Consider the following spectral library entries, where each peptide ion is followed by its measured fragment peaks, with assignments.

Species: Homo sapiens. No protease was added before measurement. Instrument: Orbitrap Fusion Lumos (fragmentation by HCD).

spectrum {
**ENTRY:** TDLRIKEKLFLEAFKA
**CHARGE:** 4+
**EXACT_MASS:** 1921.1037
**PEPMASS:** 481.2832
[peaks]
110.071/4; 120.081/49 imm F; 123.117/11; 129.066/5; 129.102/100
136.076/11; 143.094/9; 145.097/4; 171.076/10; 178.259/10
189.087/8 a(2); 201.087/4; 201.123/8 y(2)-17; 202.107/13; 215.139/4
217.082/13 b(2); 218.150/29 y(2); 233.165/9; 240.134/4; 243.133/4
243.599/3; 250.154/3; 261.160/5; 276.170/12; 284.185/5
284.682/6; 299.134/3; 309.130/4; 314.171/3 internal LEA; 365.217/14 y(3)
371.921/8; 379.244/4; 384.734/4; 384.759/4; 400.248/5
406.252/10; 415.917/4; 426.276/3; 427.302/3; 432.295/4
436.255/23 y(4); 437.942/10; 441.300/6; 443.946/34; 445.222/4
453.279/3 b(11)(3+); 463.061/5; 472.265/7; 472.526/4; 476.781/6 parent-18(4+)
477.031/8 parent-17(4+); 485.284/7; 486.266/3 b(4); 486.959/4; 492.794/7 b(8)(2+)
500.836/9; 511.372/3 internal LRIK; 514.833/12; 519.972/3 b(13)(3+); 526.328/3
540.336/9 b(9)-18(2+); 545.671/3; 547.287/10 y(5)-18; 548.866/4; 549.338/6 b(9)(2+)
557.381/8; 563.343/3; 565.298/29 y(5); 565.679/4; 569.349/13 y(14)(3+)
571.378/11; 572.343/6; 583.334/4; 584.349/4; 599.364/9
602.018/6; 605.360/3; 607.692/17 y(15)(3+); 608.879/4; 613.863/5 b(10)-18(2+)
614.365/6 b(10)-17(2+); 614.889/5; 617.696/3; 622.871/15 b(10)(2+); 628.889/13
635.897/4; 664.395/3; 671.416/8; 678.383/11 y(6); 679.419/8 b(11)(2+)
693.411/5; 699.407/4; 728.929/6; 729.430/6; 743.937/8 b(12)(2+)
744.953/8; 770.449/3 b(13)-18(2+); 779.454/12 b(13)(2+); 802.465/10; 825.454/5 y(7)
}
How sure: 99%

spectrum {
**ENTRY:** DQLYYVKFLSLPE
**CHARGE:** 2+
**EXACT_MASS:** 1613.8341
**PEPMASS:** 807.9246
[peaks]
120.081/6 imm F; 129.066/1; 129.102/7; 133.061/4; 136.075/6 imm Y
168.068/3; 178.258/9; 226.082/2 b(2)-18; 227.066/4 b(2)-17; 227.103/1 y(2)-18
244.092/29 b(2); 245.099/2; 245.113/100 y(2); 277.154/1 internal LY; 290.084/23
340.149/1 b(3)-17; 357.177/16 b(3); 358.197/2 y(3); 408.289/2; 426.299/3
440.216/3 internal LYY; 443.264/2; 444.310/5; 462.319/6; 475.217/1
476.287/2 internal KFLS; 492.245/1 a(4); 498.151/3; 503.215/1 b(4)-17; 518.157/43
520.239/8 b(4); 571.360/5; 575.354/2; 589.371/12; 611.375/3
619.308/1; 629.381/3; 665.293/2 b(5)-18; 682.294/2; 683.304/7 b(5)
688.440/5; 738.416/2; 742.358/2; 765.347/1 b(6)-17; 782.370/6 b(6)
814.449/2; 833.484/5 y(7); 851.506/6; 901.487/1; 932.545/2 y(8)
996.556/2; 1014.570/5; 1039.532/1 b(8)-18; 1040.509/1 b(8)-17; 1057.535/5 b(8)
1095.604/2 y(9); 1170.615/3 b(9); 1239.634/4 b(10)-18; 1257.641/3 b(10); 1258.661/2 y(10)
1370.730/2 b(11)
}
How sure: 99%

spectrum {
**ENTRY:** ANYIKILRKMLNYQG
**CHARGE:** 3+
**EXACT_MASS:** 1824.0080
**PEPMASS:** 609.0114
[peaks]
110.071/16; 120.081/53; 127.087/16; 129.102/70; 136.076/100 imm Y
141.066/19; 155.081/22; 159.092/9; 169.061/24 b(2)-17; 173.128/9
178.256/21; 178.266/7; 181.097/9; 183.149/9; 186.087/70 b(2)
187.071/33 y(2)-17; 197.129/8; 204.098/16 y(2); 249.159/13; 250.118/12
278.113/7; 349.150/46 b(3); 350.134/16 y(3)-17; 417.213/8; 424.284/10
442.295/21; 462.237/8 b(4); 526.303/11; 531.981/24; 532.317/26
541.315/7; 541.644/9; 541.977/11; 546.988/17; 547.322/19
563.322/7; 572.339/9; 580.852/8; 584.337/7; 591.345/20
603.667/19; 604.341/15; 604.592/15; 616.372/7 b(10)(2+); 628.882/7
637.389/7; 637.895/8; 644.883/7; 654.591/7; 659.061/8
669.375/7; 672.913/15 b(11)(2+); 673.885/8 y(11)-17(2+); 674.383/10 y(11)-17(2+) iso1; 682.394/11 y(11)(2+)
701.422/10; 703.416/7 b(6); 704.929/7; 707.853/8; 710.420/12
710.910/7; 719.431/12; 719.924/8; 721.426/18 b(12)-17(2+); 721.923/23 b(12)-17(2+) iso1
725.433/15; 726.418/7; 727.443/8; 727.941/11; 728.434/8
729.935/43 b(12)(2+); 730.434/49 y(12)-17(2+); 735.413/7; 738.941/7 y(12)(2+); 739.445/14
751.432/7; 752.429/8; 775.948/7; 782.958/14; 785.456/8
785.893/21; 788.957/7; 789.958/10; 797.471/16; 802.955/10 b(13)-17(2+)
811.466/41 b(13)(2+); 811.965/59 y(13)-17(2+); 819.981/16; 820.479/32 y(13)(2+); 822.462/13
835.013/16; 835.434/9; 868.980/7 y(14)-17(2+); 874.968/7; 883.480/8
1033.607/9; 1039.855/8; 1137.586/9; 1160.690/13; 1273.776/8
}
How sure: 99%